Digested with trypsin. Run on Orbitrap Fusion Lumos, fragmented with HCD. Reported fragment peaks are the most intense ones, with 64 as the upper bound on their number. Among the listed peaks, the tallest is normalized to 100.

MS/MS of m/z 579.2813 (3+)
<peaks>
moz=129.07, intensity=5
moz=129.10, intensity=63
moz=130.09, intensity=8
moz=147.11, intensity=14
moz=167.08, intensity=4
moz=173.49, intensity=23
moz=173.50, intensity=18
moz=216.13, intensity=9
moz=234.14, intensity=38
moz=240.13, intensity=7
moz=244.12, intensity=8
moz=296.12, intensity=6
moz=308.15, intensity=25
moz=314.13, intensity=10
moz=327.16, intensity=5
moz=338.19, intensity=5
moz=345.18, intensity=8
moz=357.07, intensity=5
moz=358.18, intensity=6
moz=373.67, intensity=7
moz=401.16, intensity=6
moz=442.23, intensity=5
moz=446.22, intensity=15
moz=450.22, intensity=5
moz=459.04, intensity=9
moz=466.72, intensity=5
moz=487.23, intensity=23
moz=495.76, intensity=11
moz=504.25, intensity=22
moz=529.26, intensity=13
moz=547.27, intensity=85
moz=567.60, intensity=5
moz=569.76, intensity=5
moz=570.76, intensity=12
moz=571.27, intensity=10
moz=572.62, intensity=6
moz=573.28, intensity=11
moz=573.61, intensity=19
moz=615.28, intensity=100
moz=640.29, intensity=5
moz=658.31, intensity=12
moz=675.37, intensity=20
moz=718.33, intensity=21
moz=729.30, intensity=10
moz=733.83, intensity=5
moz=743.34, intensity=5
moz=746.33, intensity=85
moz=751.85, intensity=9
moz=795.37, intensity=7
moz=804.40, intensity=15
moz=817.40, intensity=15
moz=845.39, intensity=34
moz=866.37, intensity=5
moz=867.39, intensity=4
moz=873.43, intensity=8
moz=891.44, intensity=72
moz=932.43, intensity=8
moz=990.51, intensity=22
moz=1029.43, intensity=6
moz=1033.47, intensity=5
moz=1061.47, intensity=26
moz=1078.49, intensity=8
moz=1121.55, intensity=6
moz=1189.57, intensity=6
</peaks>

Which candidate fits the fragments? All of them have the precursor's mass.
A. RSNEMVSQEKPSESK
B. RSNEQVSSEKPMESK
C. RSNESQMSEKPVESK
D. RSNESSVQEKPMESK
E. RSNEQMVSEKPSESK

RSNEQMVSEKPSESK, listed as E. Compare the matched b and y ions: 16 for A, 11 for B, 7 for C, 8 for D and 25 for E.

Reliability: 99%
Marked peaks: 129.10 -> y1-H2O+; 130.09 -> y1-NH3+; 147.11 -> y1+; 216.13 -> y2-H2O+; 234.14 -> y2+; 244.12 -> b4++; 296.12 -> int PSE-H2O; 308.15 -> b5++; 314.13 -> int PSE; 338.19 -> y6++; 345.18 -> y3-H2O+; 358.18 -> b3+; 373.67 -> b6++; 442.23 -> int SEKP; 446.22 -> y8++; 450.22 -> y4+; 466.72 -> b8++; 487.23 -> b4+; 495.76 -> y9++; 529.26 -> y5-H2O+; 547.27 -> y5+; 573.28 -> p-H2O+++; 573.61 -> p-NH3+++; 615.28 -> b5+; 675.37 -> y6+; 718.33 -> a6+; 729.30 -> b6-NH3+; 743.34 -> b13-NH3++; 746.33 -> b6+; 751.85 -> b13++; 795.37 -> b14++; 817.40 -> a7+; 845.39 -> b7+; 873.43 -> y8-H2O+; 891.44 -> y8+; 932.43 -> b8+; 990.51 -> y9+; 1033.47 -> a9+; 1061.47 -> b9+; 1121.55 -> y10+; 1189.57 -> b10+